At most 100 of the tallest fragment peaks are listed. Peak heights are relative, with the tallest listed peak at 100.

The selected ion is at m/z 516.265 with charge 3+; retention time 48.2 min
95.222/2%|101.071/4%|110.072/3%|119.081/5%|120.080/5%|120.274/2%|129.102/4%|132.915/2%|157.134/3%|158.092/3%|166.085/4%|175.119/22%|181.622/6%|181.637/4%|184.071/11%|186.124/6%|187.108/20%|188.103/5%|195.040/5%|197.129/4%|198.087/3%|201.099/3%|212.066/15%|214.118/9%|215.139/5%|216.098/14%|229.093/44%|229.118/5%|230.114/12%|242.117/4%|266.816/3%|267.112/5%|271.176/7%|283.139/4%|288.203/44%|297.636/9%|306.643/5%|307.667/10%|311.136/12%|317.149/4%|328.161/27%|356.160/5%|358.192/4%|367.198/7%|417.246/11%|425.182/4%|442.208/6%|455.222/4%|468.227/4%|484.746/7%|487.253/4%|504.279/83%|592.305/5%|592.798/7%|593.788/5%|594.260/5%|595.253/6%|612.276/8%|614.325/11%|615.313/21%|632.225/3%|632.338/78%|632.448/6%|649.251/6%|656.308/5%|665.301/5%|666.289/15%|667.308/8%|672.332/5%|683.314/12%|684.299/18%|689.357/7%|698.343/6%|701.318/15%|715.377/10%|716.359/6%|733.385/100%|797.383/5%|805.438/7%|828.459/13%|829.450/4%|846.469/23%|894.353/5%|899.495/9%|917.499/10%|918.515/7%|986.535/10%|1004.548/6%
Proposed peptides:
* NNVNTSALTQSEIR: 0.99
PTMs: none
Theoretical neutral mass: 1545.7747 Da
Neutral mass: 1545.773 Da
Order not fixed by the main ion series: none
Fragment matches: 733.385 -> y_6, 504.279 -> y_4, 632.338 -> y_5, 288.203 -> y_2, 229.093 -> b_2, 328.161 -> b_3, 846.469 -> y_7, 175.119 -> y_1, 615.313 -> y_5-NH3, 684.299 -> b_7-NH3, 701.318 -> b_7, 212.066 -> b_2-NH3, 216.098 -> int NT, 828.459 -> y_7-H2O, 683.314 -> b_7-H2O, 311.136 -> b_3-NH3, 230.114 -> int TQ, 417.246 -> y_3, 614.325 -> y_5-H2O, 917.499 -> y_8, 715.377 -> y_6-H2O, 986.535 -> y_9-H2O, 307.667 -> y_5-H2O 2+, 899.495 -> y_8-H2O, 214.118 -> int NV, 612.276 -> b_6-H2O, 367.198 -> y_6 2+, 271.176 -> y_2-NH3, 1004.548 -> y_9, 442.208 -> b_4, 716.359 -> y_6-NH3, 186.124 -> int NV-CO, 215.139 -> int LT, 797.383 -> b_8-NH3, 188.103 -> int NT-CO, 358.192 -> y_6-H2O 2+, 425.182 -> b_4-NH3, 829.450 -> y_7-NH3, 101.071 -> Imm-Q, 197.129 -> int LT-H2O, 487.253 -> y_4-NH3, 201.099 -> a_2, 198.087 -> int NT-H2O, 158.092 -> y_1-NH3

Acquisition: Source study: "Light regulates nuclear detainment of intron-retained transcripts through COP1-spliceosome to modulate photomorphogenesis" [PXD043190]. Derived from Arabidopsis thaliana. The sample: genotype: DCS3 overexpression (HA tag); treatment: immunoprecipitation bait DCS3 (HA tag). Digestion protease: trypsin. The measurements used Orbitrap Fusion as the mass spectrometer and HCD for fragmentation.